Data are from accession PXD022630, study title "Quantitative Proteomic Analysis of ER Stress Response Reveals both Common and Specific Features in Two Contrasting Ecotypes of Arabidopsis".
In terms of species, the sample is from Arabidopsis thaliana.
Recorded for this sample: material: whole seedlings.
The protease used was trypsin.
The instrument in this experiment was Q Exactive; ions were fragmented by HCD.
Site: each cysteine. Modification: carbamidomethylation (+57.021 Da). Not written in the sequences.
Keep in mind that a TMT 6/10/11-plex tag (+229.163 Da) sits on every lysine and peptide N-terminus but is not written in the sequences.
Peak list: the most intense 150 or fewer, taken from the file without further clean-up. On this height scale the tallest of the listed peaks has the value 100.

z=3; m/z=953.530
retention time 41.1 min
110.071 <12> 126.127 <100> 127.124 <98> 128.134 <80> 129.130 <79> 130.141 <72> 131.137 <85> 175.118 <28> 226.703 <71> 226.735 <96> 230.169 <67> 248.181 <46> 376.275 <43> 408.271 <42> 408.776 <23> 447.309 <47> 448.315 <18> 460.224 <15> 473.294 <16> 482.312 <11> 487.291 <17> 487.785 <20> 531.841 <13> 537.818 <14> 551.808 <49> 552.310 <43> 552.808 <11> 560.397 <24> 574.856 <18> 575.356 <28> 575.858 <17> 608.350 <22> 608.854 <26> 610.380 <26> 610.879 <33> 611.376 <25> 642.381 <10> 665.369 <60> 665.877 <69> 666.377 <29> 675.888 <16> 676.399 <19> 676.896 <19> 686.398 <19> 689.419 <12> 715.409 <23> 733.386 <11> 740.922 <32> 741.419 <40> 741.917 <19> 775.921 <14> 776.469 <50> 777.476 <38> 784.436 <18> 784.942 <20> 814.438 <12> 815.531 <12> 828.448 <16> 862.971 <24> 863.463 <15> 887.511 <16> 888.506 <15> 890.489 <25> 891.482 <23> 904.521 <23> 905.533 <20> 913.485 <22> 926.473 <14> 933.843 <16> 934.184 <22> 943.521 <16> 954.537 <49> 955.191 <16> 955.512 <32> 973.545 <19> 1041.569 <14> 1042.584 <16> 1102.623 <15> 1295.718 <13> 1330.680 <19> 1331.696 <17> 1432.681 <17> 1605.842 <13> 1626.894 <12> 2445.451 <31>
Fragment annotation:
ion	m/z
reporter ion	126.127
reporter ion	127.124
reporter ion	128.134
reporter ion	129.130
reporter ion	130.141
reporter ion	131.137
cleaved tag	230.169
y1+	376.275
b3++	408.271
b3++ isotope	408.776
y2+	447.309
y2+ isotope	448.315
b4-NH3++	473.294
y3+	560.397
b6++	574.856
b7++	610.380
b7++ isotope	610.879
b7++ 2nd isotope	611.376
b8++	675.888
b8++ isotope	676.399
b8++ 2nd isotope	676.896
y4+	689.419
y5+	776.469
y5+ isotope	777.476
b3+	815.531
y6-NH3+	887.511
y6-NH3+ isotope	888.506
y6+	904.521
y6+ isotope	905.533
Likeliest peptide: LKDFVSAMESSSTIQSEIAK [confident, 99%]
PTMs: only the fixed ones | Elemental formula: C117[13C]12H215N26[15N]3O40S | From protein: Serine hydroxymethyltransferase 1, mitochondrial (SHM1, Q9SZJ5) | Location: 472-491 | Taxon: Arabidopsis thaliana | Precursor neutral mass: 2857.568 Da